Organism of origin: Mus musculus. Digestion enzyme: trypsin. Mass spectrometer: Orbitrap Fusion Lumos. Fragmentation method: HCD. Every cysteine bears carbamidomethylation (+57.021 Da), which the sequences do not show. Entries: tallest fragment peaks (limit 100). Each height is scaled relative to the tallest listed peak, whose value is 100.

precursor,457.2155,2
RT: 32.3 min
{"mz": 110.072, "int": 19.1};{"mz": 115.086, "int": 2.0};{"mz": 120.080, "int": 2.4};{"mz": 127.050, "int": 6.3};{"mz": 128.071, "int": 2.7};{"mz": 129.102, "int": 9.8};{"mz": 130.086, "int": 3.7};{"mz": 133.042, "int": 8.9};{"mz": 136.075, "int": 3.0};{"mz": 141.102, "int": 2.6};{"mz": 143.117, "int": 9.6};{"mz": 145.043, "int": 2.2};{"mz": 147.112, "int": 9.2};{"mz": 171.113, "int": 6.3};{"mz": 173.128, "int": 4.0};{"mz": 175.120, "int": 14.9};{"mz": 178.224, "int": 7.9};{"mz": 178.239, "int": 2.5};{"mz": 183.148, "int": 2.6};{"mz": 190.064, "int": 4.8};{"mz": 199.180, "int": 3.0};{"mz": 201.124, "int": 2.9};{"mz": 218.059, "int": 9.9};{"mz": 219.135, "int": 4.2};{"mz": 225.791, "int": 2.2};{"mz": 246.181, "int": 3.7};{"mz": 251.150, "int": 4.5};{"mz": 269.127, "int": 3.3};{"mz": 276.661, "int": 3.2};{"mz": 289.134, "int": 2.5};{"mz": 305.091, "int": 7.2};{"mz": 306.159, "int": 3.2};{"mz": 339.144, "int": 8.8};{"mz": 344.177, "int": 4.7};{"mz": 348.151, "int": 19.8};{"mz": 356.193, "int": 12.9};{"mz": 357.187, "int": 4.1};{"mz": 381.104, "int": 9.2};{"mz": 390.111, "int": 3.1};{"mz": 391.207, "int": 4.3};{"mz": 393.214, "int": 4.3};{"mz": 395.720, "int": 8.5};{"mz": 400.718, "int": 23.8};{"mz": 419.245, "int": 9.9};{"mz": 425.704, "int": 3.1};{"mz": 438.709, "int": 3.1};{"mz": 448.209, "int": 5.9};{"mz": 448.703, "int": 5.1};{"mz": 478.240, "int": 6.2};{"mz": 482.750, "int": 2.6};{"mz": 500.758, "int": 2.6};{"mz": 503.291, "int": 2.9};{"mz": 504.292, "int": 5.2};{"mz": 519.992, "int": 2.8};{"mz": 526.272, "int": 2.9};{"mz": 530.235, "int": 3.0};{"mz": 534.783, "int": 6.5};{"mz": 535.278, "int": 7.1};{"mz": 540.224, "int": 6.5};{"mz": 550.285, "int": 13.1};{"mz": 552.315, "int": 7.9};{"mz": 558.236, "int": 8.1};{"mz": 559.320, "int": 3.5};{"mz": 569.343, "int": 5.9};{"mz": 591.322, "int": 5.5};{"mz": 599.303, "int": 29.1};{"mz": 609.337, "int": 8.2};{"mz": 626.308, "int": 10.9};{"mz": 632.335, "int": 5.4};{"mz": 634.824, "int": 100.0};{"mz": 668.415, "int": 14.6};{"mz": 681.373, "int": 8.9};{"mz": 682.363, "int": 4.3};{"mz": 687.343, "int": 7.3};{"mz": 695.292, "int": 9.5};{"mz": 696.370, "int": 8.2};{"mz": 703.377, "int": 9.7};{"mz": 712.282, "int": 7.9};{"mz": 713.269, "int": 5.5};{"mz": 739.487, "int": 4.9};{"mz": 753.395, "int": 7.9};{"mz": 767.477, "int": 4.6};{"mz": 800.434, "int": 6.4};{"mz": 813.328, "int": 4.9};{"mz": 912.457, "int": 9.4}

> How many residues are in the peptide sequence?
9 residues.

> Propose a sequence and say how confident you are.
CGSGPVHIS (high)

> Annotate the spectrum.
{"y2": 219.135, "y3": 356.193, "y5": 552.315, "y5 2+": 276.661, "y6": 609.337, "y7": 696.370, "y8": 753.395, "b2": 218.059, "b3": 305.091, "b6": 558.236, "b7": 695.292, "b7 2+": 348.151, "y2-H2O": 201.124, "y6-H2O": 591.322, "b6-H2O": 540.224, "b7-H2O 2+": 339.144, "a1": 133.042, "a2": 190.064, "precursor-H2O 2+": 448.209, "precursor-NH3 2+": 448.703, "int(GPVH)": 391.207, "imm. H": 110.072}

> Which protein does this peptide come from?
Nucleophosmin (Npm1, Q61937), residues 104 to 112.

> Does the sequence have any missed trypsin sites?
None.